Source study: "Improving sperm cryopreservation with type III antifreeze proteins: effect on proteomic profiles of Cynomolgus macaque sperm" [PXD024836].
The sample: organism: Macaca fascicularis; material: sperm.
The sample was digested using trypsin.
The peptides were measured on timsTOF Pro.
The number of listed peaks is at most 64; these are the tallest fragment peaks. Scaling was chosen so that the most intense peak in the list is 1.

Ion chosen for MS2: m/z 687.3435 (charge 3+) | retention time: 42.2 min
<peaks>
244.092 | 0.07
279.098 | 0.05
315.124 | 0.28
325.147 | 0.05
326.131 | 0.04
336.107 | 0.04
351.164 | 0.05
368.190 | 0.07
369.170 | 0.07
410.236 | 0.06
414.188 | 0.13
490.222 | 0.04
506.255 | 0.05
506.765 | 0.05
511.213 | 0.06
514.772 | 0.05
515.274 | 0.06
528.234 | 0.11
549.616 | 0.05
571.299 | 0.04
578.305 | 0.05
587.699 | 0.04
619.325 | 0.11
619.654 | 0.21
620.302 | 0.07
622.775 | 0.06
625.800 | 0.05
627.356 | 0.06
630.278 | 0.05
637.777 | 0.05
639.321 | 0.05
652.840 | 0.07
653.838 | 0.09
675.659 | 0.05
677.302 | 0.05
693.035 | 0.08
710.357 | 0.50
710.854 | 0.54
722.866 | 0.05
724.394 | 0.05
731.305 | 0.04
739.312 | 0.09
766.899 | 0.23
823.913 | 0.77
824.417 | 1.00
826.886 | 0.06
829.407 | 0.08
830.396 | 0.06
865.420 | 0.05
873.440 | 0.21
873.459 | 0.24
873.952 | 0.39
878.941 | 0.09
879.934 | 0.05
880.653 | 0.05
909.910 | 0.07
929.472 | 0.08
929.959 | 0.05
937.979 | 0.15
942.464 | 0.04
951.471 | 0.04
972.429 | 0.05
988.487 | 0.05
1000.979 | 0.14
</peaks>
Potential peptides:
  ADQVNIDYLMNRPQNLR (very likely, 90%)
Mods: none; Precursor mass error: -8.8 ppm; Backbone bonds with an ion: 7 of 16; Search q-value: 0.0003
Ions assigned:
315.124 → b3
414.188 → b4
506.255 → y8-NH3++
511.213 → b5-NH3
514.772 → y8++
515.274 → internal LMNR
528.234 → b5
627.356 → y5
652.840 → y10++
710.357 → y11++
710.854 → y11++ 13C
739.312 → b7-NH3
766.899 → y12++
823.913 → y13++
824.417 → y13++ 13C
873.459 → y14++